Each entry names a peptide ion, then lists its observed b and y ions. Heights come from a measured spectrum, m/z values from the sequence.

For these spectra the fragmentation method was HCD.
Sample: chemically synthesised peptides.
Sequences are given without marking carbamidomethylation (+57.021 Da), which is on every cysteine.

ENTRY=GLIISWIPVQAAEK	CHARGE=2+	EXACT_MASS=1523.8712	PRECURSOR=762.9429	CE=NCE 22
Product m/z	I	assignment
1241.689	20	y11
1128.605	66	y10
1041.573	35	y9
855.493	48	y8
783.476	23	b7
742.409	100	y7
734.432	7	y13^2
677.890	4	y12^2
670.392	23	b6
621.348	7	y11^2
484.313	16	b5
418.230	5	y4
397.281	21	b4
284.197	45	b3
276.155	4	y2
171.113	3	b2
147.113	3	y1
//

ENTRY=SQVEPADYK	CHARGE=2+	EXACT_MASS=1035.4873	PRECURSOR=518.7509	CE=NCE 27
Product m/z	I	assignment
821.404	91	y7
722.336	34	y6
593.293	59	y5
475.235	7	y8^2
444.209	12	b4
315.166	23	b3
310.176	10	y2
216.098	100	b2
147.113	20	y1
//

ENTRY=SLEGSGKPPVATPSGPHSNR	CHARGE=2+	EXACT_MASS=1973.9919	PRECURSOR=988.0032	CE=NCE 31
Product m/z	I	assignment
1316.671	100	y13
1219.618	10	y12
1124.595	5	b12
1023.497	12	y10
851.412	16	y8
659.336	37	b7
658.839	27	y13^2
387.187	6	b4
201.123	9	b2
//

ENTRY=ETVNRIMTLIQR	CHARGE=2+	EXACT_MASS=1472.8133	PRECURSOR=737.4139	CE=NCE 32
Product m/z	I	assignment
1299.709	42	b11
1171.650	46	b10
1144.662	8	y9
1058.566	52	b9
945.482	23	b8
874.518	59	y7
844.435	12	b7
761.434	67	y6
713.394	11	b6
672.893	95	y11^2
650.358	6	b11^2
630.393	22	y5
622.369	8	y10^2
600.310	23	b5
572.835	8	y9^2
529.787	6	b9^2
529.346	12	y4
473.245	7	b8^2
416.262	18	y3
303.178	18	y2
231.098	16	b2
175.119	100	y1
//

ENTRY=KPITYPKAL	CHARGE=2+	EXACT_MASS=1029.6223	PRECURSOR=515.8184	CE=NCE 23
Product m/z	I	assignment
902.535	52	y8
899.535	3	b8
828.498	41	b7
805.482	19	y7
700.403	11	b6
692.398	20	y6
603.350	39	b5
591.350	9	y5
451.771	55	y8^2
450.271	100	b8^2
440.287	7	b4
428.287	24	y4
414.753	24	b7^2
350.705	1	b6^2
339.239	14	b3
331.234	3	y3
226.155	30	b2
203.139	43	y2
132.102	16	y1
//

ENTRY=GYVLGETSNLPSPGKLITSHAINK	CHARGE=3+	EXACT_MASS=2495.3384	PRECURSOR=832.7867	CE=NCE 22
Product m/z	I	assignment
1462.838	1	y14
1138.634	7	y22^2
1089.100	44	y21^2
1034.515	8	b10
1032.558	100	y20^2
1004.047	18	y19^2
996.584	4	y9
939.526	28	y18^2
921.431	2	b9
889.002	20	y17^2
883.500	4	y8
807.388	3	b8
788.464	6	y15^2
770.416	6	y7
731.922	35	y14^2
683.396	2	y13^2
669.368	2	y6
639.880	8	y12^2
619.309	8	b6
582.336	2	y5
498.795	1	y9^2
490.266	6	b5
442.253	1	y8^2
433.245	18	b4
385.711	1	y7^2
374.240	1	y3
335.188	1	y6^2
320.160	79	b3
261.156	3	y2
221.092	29	b2
147.113	2	y1
//

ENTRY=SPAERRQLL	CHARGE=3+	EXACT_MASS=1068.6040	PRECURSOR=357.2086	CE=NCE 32
Product m/z	I	assignment
529.346	3	y4
491.793	45	y8^2
443.267	100	y7^2
407.748	9	y6^2
343.227	18	y5^2
245.186	1	y2
185.092	2	b2
132.102	7	y1
//